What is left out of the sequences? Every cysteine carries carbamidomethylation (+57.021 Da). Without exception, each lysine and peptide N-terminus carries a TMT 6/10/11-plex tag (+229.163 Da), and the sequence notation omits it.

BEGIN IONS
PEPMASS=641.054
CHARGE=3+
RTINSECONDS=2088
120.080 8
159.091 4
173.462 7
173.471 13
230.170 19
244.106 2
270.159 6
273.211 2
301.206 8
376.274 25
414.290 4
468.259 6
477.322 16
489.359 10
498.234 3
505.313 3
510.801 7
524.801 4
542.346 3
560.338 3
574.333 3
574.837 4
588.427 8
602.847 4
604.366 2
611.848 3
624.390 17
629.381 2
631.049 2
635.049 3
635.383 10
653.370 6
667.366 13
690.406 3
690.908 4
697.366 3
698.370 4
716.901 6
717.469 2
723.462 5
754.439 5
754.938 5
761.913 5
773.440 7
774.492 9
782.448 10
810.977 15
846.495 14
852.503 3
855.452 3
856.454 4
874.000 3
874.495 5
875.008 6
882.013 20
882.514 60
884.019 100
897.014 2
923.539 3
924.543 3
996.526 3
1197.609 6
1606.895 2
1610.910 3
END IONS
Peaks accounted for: -
Rank 1: not identified

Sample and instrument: Organism: Thermochaetoides thermophila. Sample conditions: strain: CGMCC 3.17990; material: mycelium; medium: CCM medium; time: 3 days growth; temperature: 30, 50 and 55 °C mixed in one TMT set; fraction: 2. Peptides were generated by digestion with trypsin. Measured on Q Exactive Plus (HCD).